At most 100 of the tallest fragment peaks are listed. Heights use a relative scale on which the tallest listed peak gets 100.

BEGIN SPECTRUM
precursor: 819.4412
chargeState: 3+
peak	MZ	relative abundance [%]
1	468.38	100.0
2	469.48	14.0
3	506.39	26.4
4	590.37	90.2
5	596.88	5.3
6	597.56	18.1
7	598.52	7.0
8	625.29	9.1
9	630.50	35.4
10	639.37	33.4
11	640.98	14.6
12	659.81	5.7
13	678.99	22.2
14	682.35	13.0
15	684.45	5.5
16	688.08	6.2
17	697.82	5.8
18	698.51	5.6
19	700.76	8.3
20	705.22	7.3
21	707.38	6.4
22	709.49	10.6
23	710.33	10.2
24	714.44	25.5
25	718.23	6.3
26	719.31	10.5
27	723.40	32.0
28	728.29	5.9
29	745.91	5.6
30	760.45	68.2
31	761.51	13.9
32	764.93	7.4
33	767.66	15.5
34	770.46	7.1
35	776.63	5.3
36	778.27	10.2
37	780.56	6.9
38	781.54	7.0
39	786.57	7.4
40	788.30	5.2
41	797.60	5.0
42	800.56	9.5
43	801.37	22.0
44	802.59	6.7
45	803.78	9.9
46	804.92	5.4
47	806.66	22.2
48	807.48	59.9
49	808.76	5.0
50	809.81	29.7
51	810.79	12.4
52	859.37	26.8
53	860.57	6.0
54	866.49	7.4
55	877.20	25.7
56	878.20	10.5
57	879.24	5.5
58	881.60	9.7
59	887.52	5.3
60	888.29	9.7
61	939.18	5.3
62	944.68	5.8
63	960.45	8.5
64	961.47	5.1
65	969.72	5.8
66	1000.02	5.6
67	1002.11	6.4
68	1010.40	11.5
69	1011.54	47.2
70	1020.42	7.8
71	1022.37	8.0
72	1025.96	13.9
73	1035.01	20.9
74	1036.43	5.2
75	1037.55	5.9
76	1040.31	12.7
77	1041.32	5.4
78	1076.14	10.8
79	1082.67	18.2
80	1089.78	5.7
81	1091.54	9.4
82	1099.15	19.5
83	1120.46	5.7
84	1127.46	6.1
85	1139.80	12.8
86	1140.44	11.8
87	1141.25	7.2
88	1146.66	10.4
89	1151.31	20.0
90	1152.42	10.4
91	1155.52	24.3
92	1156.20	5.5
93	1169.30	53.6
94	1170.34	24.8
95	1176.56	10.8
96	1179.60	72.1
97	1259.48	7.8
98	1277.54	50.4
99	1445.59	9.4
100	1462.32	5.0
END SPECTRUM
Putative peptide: ESAGILKGEYGATPAPVDQALQIK [confident, 99%]
Calculated mass: 2455.2959 Da
Mass error: +2.4 ppm
Observed mass: 2455.302 Da
Order taken from the database: E1-I5, L6-E9, Y10-A12, P16-L21, I23-K24
Annotation: 506.39 = y9^2 | 590.37 = y11^2 | 630.50 = b13-18^2 | 639.37 = b13^2 | 640.98 = y12^2 | 678.99 = b14-18^2 | 682.35 = b7-17 or y6-18 | 688.08 = b14^2 | 714.44 = b15-18^2 | 723.40 = b15^2 | 786.57 = y15^2 | 1000.02 = y19^2 | 1011.54 = y9 | 1025.96 = b21-18^2 | 1035.01 = b21^2 | 1082.67 = y10 | 1099.15 = b22^2 | 1146.66 = b23-18^2 | 1176.56 = b12 | 1179.60 = y11 | 1277.54 = b13 | 1445.59 = b15

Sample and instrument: Species listed for the study: Bathymodiolus thermophilus and Bathymodiolus azoricus. Cleavage enzyme: trypsin. Fragment masses are of low resolution, good to about 0.5 m/z.